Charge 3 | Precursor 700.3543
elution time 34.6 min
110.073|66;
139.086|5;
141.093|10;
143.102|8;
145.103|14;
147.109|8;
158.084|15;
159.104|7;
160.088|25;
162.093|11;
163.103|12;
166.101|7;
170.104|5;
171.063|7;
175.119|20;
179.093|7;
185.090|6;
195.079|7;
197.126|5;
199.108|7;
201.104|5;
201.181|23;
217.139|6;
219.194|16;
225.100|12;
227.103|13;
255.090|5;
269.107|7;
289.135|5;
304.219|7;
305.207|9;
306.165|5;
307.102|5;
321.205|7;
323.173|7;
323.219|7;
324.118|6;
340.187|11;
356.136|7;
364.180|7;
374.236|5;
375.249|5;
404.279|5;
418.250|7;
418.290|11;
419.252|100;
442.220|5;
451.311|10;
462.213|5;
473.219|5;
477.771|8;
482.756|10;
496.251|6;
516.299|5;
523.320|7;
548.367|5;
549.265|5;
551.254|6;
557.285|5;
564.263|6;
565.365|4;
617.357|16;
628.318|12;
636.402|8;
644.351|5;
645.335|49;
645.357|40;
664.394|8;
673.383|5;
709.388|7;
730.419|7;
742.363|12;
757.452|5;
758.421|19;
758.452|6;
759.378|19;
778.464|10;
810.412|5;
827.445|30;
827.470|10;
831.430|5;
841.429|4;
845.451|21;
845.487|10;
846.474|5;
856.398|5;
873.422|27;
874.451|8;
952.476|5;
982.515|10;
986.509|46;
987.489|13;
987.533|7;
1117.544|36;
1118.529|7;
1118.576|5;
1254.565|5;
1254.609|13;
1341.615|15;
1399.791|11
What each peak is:
y1	175.12
y2	306.17
y5	645.34
y5 2+	323.17
y6	759.38
y7	873.42
y8	986.51
y9	1117.54
y10	1254.61
y11	1341.62
b1	419.25
b2	516.30
b3	645.36
b4	758.42
b5	845.45
b6	982.52
b7 2+	557.29
y2-NH3	289.14
y6-NH3	742.36
y7-NH3	856.40
b3-NH3	628.32
b5-H2O	827.45
b6-H2O 2+	482.76
a3	617.36
internal PE-CO	199.11
internal PE	227.10
internal HM	269.11
internal PEI	340.19
internal SHM	356.14
internal MLNN	473.22
Imm-H	110.07
Interpretation: [iTRAQ8plex]-NPEISHMLNNPELMR
Confidence: very strong
Modified residues: an iTRAQ 8-plex tag on the N-terminus; Calculated monoisotopic mass: 2098.0606 Da; Mass error: -9.3 ppm; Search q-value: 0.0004; From protein: Ubiquilin-4 (Ubqln4, Q99NB8); Precursor neutral mass: 2098.041 Da

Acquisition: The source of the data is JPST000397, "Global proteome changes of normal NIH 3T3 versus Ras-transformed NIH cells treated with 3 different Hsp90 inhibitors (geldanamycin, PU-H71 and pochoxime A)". Taxon: Mus musculus. An isogenic pair of normal and Ras-transformed NIH-3T3 mouse fibroblasts was used to test how three chemically different Hsp90 inhibitors (geldanamycin, PU-H71, pochoxime A) change the proteome, and whether transformed cells are more sensitive. Cells were treated at IC25 doses or with DMSO for 24 h, and the eight conditions were multiplexed with iTRAQ 8-plex in three biological experiments, each fractionated before LC-MS/MS. Conditions of this sample: material: cultured fibroblast cells; time: 24 h treatment; medium: DMEM with 10% fetal bovine serum; mixed in run: normal NIH-3T3 and Ras-transformed NIH-3T3 cells treated with vehicle (DMSO), geldanamycin, PU-H71 or pochoxime A. Proteins were subjected to digestion with trypsin. Acquisition instrument: TripleTOF 5600.